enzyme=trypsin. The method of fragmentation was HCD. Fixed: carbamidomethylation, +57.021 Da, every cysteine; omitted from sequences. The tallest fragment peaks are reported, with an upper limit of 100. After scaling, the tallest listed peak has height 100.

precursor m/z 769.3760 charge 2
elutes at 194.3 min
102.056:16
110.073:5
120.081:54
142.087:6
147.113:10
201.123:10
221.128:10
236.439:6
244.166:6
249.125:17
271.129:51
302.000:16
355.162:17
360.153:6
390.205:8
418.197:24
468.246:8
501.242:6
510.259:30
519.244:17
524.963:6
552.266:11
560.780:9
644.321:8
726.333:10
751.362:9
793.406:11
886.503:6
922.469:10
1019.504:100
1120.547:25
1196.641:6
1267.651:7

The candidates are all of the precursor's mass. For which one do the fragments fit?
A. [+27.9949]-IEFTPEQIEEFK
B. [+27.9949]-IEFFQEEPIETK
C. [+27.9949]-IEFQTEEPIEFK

It's A: [+27.9949]-IEFTPEQIEEFK. Matching b and y ions: 11 for A, 6 for B and 6 for C.

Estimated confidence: 0.85
Annotation: {"y8": 1019.504, "imm(F)": 120.081, "b2": 271.129, "y8(2+)": 510.259, "y9": 1120.547, "b3": 418.197, "int. PEQ": 355.162, "int. FT": 249.125, "b4": 519.244, "imm(E)": 102.056, "y6": 793.406, "y4": 552.266, "int. FT-CO": 221.128, "int. PEQIEE": 726.333, "y1": 147.113, "y9(2+)": 560.780, "a3": 390.205, "int. PEQI": 468.246, "b1": 142.087}